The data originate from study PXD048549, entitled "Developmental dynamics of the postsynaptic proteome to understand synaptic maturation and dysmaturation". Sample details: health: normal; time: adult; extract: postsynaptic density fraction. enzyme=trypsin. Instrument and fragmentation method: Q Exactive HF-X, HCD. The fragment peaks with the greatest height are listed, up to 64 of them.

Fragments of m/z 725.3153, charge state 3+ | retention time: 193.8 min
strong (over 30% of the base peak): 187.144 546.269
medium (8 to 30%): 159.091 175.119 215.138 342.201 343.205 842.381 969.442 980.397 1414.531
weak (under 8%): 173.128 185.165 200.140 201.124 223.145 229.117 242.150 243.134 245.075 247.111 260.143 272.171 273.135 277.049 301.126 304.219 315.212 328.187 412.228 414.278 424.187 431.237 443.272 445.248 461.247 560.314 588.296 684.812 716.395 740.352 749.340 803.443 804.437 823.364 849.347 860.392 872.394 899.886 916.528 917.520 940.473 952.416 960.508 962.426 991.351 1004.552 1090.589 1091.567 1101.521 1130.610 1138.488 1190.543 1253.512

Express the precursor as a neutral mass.
2172.924 Da; that is (m/z − 1.00728) times 3.

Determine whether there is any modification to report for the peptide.
Yes, report carboxymethylation on C3 and carboxymethylation on C16.

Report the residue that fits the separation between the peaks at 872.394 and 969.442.
Here the gap is 97.048, a match for proline (P) with its residue mass of 97.053.

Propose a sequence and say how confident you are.
#1 TIC(+58.01)DWEGGREPPNDPC(+58.01)LR | 0.99

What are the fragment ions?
[(175.119, "y1"), (546.269, "y4"), (872.394, "y7"), (969.442, "y8"), (684.812, "y12^2"), (749.340, "y13^2"), (842.381, "y14^2"), (899.886, "y15^2"), (980.397, "y16^2"), (215.138, "b2"), (952.416, "y8-NH3"), (187.144, "a2"), (277.049, "int C(+58.01)D"), (159.091, "immonium W")]

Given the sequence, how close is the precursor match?
m/z calculated: 725.3141. Resulting error: +1.7 ppm.

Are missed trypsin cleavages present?
1 missed, following R9.

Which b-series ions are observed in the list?
b2.

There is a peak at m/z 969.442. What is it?
m/z 969.442 is identified as y8, representing the last 8 residues (PPNDPCLR), charge 1+.